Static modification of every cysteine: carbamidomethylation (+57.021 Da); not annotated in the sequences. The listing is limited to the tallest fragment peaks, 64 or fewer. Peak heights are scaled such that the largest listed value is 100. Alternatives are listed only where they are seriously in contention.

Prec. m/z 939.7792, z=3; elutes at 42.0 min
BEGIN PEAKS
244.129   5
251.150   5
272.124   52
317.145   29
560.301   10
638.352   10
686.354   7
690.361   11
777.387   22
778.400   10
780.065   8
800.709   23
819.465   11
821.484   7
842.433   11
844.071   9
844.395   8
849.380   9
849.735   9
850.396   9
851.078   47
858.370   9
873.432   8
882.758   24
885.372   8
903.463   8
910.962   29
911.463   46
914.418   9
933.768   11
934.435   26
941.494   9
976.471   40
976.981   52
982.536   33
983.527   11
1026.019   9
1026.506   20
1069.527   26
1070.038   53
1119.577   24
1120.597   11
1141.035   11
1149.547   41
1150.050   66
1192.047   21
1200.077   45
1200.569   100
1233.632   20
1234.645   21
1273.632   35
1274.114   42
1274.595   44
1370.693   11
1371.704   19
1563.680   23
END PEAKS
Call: GDVFTCSVMHEALHNHYTQKSISR (confidence 0.99)
PTMs: only the fixed ones
Formula: C120H185N37O38S2
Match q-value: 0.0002
Precursor neutral mass: 2816.316 Da
Order taken from the database: G1-V3, E11-L13, T18-R24
Assigned peaks:
BEGIN PEAKS
244.129   5 [a3]
251.150   5 [?]
272.124   52 [b3]
317.145   29 [?]
560.301   10 [y9++]
638.352   10 [?]
686.354   7 [?]
690.361   11 [?]
777.387   22 [?]
778.400   10 [?]
780.065   8 [?]
800.709   23 [?]
819.465   11 [y7]
821.484   7 [?]
842.433   11 [y14++]
844.071   9 [?]
844.395   8 [?]
849.380   9 [?]
849.735   9 [?]
850.396   9 [?]
851.078   47 [?]
858.370   9 [?]
873.432   8 [?]
882.758   24 [?]
885.372   8 [?]
903.463   8 [?]
910.962   29 [y15++]
911.463   46 [y15++ M+1]
914.418   9 [?]
933.768   11 [prec-H2O+++]
934.435   26 [?]
941.494   9 [?]
976.471   40 [y16++]
976.981   52 [y16++ M+1]
982.536   33 [y8]
983.527   11 [?]
1026.019   9 [y17++]
1026.506   20 [?]
1069.527   26 [y18++]
1070.038   53 [?]
1119.577   24 [y9]
1120.597   11 [?]
1141.035   11 [y19-NH3++]
1149.547   41 [y19++]
1150.050   66 [y19++ M+1]
1192.047   21 [?]
1200.077   45 [y20++]
1200.569   100 [y20++ M+1]
1233.632   20 [y10]
1234.645   21 [y10 M+1]
1273.632   35 [?]
1274.114   42 [?]
1274.595   44 [?]
1370.693   11 [y11]
1371.704   19 [?]
1563.680   23 [?]
END PEAKS

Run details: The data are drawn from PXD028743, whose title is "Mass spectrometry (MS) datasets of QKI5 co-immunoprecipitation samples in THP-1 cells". Sample organism: Homo sapiens. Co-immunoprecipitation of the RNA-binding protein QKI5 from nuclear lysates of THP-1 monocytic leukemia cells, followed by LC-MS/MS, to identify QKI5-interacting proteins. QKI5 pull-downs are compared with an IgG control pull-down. The peptides result from digestion with trypsin. Peptides were fragmented with HCD and the spectra were recorded on Q Exactive.